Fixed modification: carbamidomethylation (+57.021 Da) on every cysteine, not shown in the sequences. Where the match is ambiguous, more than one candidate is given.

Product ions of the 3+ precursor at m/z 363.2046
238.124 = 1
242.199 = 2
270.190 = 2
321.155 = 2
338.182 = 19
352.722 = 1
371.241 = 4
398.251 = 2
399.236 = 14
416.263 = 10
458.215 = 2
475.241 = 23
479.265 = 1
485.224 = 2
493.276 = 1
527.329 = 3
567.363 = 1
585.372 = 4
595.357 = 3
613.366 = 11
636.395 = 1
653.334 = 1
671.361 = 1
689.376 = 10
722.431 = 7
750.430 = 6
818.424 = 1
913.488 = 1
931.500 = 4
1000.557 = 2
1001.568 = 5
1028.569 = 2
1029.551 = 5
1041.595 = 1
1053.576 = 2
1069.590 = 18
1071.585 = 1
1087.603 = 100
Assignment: RLEK(+86.04)HYR 90%
Elemental formula: C48H78N16O13 | Explained intensity: 77% | Source protein: Glycine dehydrogenase (decarboxylating), mitochondrial (Gldc, Q91W43) | Protein positions: 848-854 | Organism: Mus musculus | Measured neutral mass: 1086.592 Da
Marked peaks: 238.124 [y3++], 242.199 [a2], 270.190 [b2], 321.155 [y2-NH3], 338.182 [y2], 371.241 [a3], 399.236 [b3], 458.215 [y3-NH3], 475.241 [y3], 585.372 [a4], 595.357 [b4-H2O], 613.366 [b4], 671.361 [y4-H2O], 689.376 [y4], 722.431 [a5], 750.430 [b5], 913.488 [b6], 931.500 [y6], 1087.603 [p]

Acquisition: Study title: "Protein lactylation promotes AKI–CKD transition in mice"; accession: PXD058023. The sample comes from Mus musculus. Conditions of this sample: material: kidney. The enzyme used for digestion was trypsin. The instrument in this experiment was timsTOF Pro. The software merged each recognised isotope cluster into one peak at charge 1.